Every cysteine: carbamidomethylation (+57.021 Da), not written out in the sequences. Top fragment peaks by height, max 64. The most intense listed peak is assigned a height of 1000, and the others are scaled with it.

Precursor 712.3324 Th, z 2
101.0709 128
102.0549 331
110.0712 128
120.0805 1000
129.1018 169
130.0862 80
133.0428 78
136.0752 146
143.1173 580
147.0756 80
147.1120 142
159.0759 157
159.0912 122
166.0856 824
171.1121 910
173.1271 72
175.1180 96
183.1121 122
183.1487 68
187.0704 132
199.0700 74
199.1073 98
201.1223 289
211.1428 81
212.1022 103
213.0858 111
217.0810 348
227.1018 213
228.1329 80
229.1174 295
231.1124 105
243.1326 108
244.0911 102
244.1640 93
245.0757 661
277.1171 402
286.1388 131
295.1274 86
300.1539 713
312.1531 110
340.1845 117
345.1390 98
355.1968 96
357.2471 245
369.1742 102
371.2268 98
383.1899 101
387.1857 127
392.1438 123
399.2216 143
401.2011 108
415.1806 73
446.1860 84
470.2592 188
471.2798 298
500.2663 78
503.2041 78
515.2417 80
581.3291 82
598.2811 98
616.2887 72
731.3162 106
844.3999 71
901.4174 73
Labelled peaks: y1 = 166.0856, y2 = 295.1274, b2 = 171.1121, b3 = 300.1539, b4 = 399.2216, b5 = 500.2663, b8 = 844.3999, b9 = 901.4174, y2-18 = 277.1171, y3-18 = 392.1438, a2 = 143.1173, a4 = 371.2268, int. TG = 159.0759, int. VT-28 = 173.1271, int. VT-18 = 183.1121, int. TD-18 = 199.0700, int. VT = 201.1223, int. TD = 217.0810, int. EV = 229.1174, int. LE = 243.1326, int. DQ = 244.0911, int. DE = 245.0757, int. GID = 286.1388, int. TDQ = 345.1390, int. TGID = 387.1857, int. GIDE = 415.1806, int. TDQT = 446.1860, imm(Q) = 101.0709, imm(E) = 102.0549, imm(F) = 120.0805
Sequence: GLEVTDQTGIDEF [secure]
Intensity explained: 67%
Cleavages seen: 8 of 12
From protein: Enolase (LOC116297526, A0A6P8I1G4)
Protein positions: 127-139
Precursor neutral mass: 1422.650 Da
Order taken from the database: G1-L2, D6-T8, I10-D11

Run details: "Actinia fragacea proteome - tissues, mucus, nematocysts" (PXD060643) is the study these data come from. Taxon: Actinia fragacea. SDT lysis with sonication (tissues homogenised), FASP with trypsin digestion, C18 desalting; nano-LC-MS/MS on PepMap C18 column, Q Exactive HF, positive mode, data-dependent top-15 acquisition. Sample conditions: extract: SDT buffer protein extract, trypsin digest. Digestion was done with trypsin. Measured on Q Exactive HF.